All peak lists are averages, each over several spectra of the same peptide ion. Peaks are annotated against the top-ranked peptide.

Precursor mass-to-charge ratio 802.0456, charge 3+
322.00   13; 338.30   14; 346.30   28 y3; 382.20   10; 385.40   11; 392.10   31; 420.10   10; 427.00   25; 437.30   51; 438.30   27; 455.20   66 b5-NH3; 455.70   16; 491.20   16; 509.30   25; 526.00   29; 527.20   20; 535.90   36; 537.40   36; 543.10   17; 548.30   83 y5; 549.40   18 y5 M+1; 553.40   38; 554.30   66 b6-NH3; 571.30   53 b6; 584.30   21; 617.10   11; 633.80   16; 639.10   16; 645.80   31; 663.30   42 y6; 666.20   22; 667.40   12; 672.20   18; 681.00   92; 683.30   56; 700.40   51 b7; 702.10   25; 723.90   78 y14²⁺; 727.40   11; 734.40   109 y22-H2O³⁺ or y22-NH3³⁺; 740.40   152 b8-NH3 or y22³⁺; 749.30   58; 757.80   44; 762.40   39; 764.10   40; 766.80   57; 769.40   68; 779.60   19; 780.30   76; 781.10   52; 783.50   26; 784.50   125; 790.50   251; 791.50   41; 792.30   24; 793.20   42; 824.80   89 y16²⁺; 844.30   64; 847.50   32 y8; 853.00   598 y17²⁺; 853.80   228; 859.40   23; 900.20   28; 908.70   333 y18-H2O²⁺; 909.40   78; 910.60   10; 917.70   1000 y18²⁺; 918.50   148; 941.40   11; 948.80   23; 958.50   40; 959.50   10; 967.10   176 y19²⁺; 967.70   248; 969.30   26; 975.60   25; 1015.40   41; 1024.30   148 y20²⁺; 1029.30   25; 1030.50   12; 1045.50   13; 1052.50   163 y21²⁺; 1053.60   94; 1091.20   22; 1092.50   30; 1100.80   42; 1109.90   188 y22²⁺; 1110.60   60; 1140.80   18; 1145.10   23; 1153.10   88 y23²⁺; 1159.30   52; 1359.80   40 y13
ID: VSNGNVEGSNSPTANEALDSDAKK, 99%
Modifications: none | Share of listed intensity explained: 54% | Cleavages seen: 14 of 23 | Protein: Suppressor protein of bem1/bed5 double mutants (vps4, Q09803) | Residues the ladder does not order: S9-N10, P12-E16, A17-L18, S20-D21, A22-K24

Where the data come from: Species: Schizosaccharomyces pombe. Precursors were fragmented using CID. Fragments were measured at unit resolution, so match them within 0.5 m/z.